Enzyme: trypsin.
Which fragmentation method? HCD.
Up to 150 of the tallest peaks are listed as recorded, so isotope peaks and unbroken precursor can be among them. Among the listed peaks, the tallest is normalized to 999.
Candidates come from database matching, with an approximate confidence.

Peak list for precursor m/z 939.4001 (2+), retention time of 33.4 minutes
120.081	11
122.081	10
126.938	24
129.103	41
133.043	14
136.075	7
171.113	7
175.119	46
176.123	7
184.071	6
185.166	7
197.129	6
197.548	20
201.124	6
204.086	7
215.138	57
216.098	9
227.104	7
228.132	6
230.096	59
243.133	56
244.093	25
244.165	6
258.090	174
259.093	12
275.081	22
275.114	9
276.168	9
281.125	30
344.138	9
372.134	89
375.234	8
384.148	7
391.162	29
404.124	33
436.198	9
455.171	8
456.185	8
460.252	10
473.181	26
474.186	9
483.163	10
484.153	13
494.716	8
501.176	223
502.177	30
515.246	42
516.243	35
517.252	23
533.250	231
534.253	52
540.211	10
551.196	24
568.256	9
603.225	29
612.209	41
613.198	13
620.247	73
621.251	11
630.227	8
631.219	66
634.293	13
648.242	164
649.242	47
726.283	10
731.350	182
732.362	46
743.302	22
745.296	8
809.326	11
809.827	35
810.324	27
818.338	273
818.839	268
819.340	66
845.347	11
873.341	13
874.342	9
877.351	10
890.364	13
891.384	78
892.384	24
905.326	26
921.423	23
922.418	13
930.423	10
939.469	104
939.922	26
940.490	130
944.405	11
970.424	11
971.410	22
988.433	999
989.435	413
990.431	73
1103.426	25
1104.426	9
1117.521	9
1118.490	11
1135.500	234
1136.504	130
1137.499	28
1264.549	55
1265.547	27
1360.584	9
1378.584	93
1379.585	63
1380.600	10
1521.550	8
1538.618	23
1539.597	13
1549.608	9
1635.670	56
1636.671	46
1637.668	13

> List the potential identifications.
IEPC(+57.02)NEFPC(+57.02)PTPC(+57.02)TR [99%]

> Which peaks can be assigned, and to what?
175.119 y1
276.168 y2
436.198 y3
533.250 y4
634.293 y5
731.350 y6
891.384 y7
988.433 y8
494.716 y8++
1135.500 y9
568.256 y9++
1264.549 y10
1378.584 y11
1538.618 y12
1635.670 y13
818.338 y13++
243.133 b2
743.302 b6
890.364 b7
970.424 y8-H2O
971.410 y8-NH3
1360.584 y11-H2O
809.326 y13-H2O++
809.827 y13-NH3++
726.283 b6-NH3
873.341 b7-NH3
215.138 a2
216.098 internal-NE-CO
227.104 internal-EP
230.096 internal-PC(+57.02)-CO
244.093 internal-NE
258.090 internal-PC(+57.02)
275.081 internal-C(+57.02)N
372.134 internal-PC(+57.02)N
391.162 internal-NEF
404.124 internal-C(+57.02)NE
501.176 internal-EPC(+57.02)N
648.242 internal-PC(+57.02)NEF
745.296 internal-PC(+57.02)NEFP
120.081 imm(F)
133.043 imm(C(cam))
176.123 y1 13C
259.093 internal-PC(+57.02) 13C
502.177 internal-EPC(+57.02)N 13C
534.253 y4 13C
649.242 internal-PC(+57.02)NEF 13C
810.324 y13-NH3++ 13C
818.839 y13++ 13C
819.340 y13++ 13C2
874.342 b7-NH3 13C
892.384 y7 13C
989.435 y8 13C
990.431 y8 13C2
1136.504 y9 13C
1137.499 y9 13C2
1265.547 y10 13C
1379.585 y11 13C
1636.671 y13 13C
1637.668 y13 13C2

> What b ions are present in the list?
b2, b6 and b7.